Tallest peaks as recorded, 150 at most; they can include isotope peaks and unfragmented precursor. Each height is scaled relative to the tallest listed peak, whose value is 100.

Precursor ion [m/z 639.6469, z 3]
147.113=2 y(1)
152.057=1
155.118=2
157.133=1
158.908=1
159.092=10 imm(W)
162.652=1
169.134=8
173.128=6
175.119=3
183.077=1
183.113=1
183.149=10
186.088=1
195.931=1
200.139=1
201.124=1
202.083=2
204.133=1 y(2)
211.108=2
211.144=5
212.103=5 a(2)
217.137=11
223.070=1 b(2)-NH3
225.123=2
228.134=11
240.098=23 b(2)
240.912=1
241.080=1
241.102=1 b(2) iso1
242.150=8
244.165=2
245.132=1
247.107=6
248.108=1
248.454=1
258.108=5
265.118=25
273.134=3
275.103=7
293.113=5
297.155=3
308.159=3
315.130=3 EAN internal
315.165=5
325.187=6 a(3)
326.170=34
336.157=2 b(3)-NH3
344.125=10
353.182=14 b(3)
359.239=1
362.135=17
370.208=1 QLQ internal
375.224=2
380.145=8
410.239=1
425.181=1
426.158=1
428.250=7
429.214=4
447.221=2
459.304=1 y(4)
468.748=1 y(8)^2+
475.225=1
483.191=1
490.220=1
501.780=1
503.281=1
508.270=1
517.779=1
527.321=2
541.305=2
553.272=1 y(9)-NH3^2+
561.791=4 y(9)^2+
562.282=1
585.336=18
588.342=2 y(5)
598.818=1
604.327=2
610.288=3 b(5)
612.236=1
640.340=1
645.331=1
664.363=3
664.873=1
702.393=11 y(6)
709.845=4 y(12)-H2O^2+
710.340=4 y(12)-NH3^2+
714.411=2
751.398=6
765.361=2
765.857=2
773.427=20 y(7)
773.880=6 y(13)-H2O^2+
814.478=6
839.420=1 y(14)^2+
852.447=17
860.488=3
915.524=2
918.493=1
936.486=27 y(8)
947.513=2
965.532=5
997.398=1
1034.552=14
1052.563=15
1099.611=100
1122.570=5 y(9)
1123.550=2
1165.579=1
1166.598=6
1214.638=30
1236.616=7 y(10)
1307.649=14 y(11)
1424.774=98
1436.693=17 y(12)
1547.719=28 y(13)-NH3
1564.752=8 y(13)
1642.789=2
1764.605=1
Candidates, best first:
  [Gln->pyro-Glu]-QQLQEANWYANERVGK (confidence 0.99)
Modified residues: cyclisation to pyroglutamate on the N-terminus
Theoretical neutral mass: 1915.9177 Da
Cleavages seen: 13 of 15
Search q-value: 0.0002
Protein's organism: Caenorhabditis elegans
Measured neutral mass: 1915.919 Da

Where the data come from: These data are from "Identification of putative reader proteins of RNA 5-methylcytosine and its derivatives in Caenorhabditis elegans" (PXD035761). Species sampled: Caenorhabditis elegans. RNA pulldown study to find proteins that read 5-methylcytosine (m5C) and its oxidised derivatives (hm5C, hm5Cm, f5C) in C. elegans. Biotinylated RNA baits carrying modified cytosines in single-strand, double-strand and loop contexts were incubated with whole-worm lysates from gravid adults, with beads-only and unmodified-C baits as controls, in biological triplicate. Sample conditions: material: whole worm lysate, RNA bait pulldown; time: gravid adult; medium: NGM plates with E. coli HB101. Protease used: trypsin. Measured on Q Exactive. Fragments with a clear isotope pattern were recalculated as singly charged ions.